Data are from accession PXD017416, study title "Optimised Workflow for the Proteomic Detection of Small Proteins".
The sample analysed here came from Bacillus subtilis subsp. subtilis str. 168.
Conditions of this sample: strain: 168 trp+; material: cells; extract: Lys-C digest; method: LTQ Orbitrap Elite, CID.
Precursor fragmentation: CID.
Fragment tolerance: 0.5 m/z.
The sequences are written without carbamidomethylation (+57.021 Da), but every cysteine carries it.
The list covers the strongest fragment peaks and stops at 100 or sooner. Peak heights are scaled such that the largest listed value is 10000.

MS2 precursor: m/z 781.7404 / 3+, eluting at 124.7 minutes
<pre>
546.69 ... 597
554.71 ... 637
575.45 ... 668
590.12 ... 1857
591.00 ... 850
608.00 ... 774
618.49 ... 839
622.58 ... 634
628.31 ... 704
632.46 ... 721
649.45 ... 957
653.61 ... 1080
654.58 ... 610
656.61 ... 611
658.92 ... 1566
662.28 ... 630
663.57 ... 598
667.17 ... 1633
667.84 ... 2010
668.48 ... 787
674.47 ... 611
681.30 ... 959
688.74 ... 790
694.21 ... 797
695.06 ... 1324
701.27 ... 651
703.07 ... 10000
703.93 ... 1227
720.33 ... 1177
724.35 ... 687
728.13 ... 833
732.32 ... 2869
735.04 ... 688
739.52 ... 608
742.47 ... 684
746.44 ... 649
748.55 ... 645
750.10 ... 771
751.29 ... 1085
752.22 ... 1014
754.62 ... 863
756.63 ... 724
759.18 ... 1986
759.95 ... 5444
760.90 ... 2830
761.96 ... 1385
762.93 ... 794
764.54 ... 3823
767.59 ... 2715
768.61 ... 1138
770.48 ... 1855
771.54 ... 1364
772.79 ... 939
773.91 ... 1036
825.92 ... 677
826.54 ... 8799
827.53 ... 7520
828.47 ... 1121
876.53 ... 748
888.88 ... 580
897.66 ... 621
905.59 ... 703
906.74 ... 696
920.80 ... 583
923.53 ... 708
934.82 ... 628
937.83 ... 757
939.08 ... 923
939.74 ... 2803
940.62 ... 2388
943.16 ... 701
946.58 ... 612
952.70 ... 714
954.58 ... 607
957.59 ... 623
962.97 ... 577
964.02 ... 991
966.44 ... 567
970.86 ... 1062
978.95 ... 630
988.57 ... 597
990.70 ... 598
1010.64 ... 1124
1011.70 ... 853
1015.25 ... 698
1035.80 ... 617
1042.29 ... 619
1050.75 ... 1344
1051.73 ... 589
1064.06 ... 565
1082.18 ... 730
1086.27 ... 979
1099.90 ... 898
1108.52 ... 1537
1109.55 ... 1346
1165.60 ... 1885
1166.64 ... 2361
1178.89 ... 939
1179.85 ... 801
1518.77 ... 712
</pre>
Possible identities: no confident match
Neutral mass: 2342.199 Da